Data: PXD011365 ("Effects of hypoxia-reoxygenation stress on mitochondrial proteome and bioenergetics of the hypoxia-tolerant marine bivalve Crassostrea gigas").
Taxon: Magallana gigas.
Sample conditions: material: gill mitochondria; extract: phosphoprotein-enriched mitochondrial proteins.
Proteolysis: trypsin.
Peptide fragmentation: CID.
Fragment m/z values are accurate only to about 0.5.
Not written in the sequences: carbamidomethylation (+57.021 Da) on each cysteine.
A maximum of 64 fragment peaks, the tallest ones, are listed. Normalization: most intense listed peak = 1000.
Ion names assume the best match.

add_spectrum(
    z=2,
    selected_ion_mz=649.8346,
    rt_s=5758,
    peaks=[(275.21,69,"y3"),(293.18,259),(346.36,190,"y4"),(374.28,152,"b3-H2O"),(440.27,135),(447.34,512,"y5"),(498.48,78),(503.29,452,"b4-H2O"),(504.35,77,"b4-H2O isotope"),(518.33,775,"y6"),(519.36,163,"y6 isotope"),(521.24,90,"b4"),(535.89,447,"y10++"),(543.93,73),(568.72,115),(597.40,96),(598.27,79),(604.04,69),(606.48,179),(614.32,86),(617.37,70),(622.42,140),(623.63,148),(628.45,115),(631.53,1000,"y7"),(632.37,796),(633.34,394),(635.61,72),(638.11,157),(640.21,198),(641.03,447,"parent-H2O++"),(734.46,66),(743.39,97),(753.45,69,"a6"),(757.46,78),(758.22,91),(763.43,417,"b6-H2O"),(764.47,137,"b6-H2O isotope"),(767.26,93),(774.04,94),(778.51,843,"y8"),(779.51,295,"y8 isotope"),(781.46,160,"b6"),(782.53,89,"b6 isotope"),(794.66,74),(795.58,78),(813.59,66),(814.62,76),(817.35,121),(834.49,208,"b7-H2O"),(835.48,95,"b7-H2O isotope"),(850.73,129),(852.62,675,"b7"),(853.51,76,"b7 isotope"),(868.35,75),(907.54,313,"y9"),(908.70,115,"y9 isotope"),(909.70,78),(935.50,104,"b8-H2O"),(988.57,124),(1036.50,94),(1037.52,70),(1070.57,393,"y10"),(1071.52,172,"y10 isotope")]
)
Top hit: EVYEFLATAGAK
Confidence: very strong
Not ruled out: n/a
Modified residues: none | Error: -0.6 ppm | Share of listed intensity explained: 64% | Backbone bonds with an ion: 8 of 11 | Order not fixed by the main ion series: E1-V2, G10-K12